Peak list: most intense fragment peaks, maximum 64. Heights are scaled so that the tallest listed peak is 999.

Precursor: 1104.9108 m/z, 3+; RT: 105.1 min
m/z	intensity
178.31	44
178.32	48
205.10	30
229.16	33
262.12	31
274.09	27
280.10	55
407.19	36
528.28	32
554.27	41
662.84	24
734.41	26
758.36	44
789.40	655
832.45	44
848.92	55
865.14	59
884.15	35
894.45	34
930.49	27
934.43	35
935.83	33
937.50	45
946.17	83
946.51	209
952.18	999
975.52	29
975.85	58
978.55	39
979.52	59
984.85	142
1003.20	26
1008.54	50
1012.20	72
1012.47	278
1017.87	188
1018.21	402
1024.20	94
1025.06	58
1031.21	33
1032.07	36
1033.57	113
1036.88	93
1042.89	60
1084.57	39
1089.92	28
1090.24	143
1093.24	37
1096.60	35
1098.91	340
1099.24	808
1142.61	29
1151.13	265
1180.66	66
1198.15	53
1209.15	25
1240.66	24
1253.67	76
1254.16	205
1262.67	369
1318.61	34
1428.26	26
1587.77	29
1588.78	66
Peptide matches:
#1 IETDPANRDRRTPITVVKQGFEPPSFVGW - 0.90
Modifications: none; Monoisotopic mass: 3311.7051 Da; Error: +1.6 ppm; Explained intensity: 46%; Backbone bonds with an ion: 8 of 28; Measured neutral mass: 3311.711 Da; Order not fixed by the main ion series: I1-E2, T3-D9, T12-K18, Q19-F21, P23-V27
Fragment ions: 205.10 = y_1; 262.12 = y_2; 789.40 = y_7; 1151.13 = y_20++; 1024.20 = y_27+++; 1012.47 = b_9; 662.84 = b_11++; 1032.07 = b_18++; 1198.15 = b_21++; 1262.67 = b_22++; 1142.61 = y_20-NH3++; 1253.67 = b_22-H2O++; 1254.16 = b_22-NH3++; 1098.91 = prec-H2O+++; 1099.24 = prec-NH3+++; 528.28 = PPSFV internal; 554.27 = PANRD internal

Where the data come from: This one is from Homo sapiens. Sample conditions: method: Orbitrap Fusion Lumos, chymotrypsin digest, EThcD. Digestion protease: chymotrypsin. The technique used to fragment the peptides was HCD.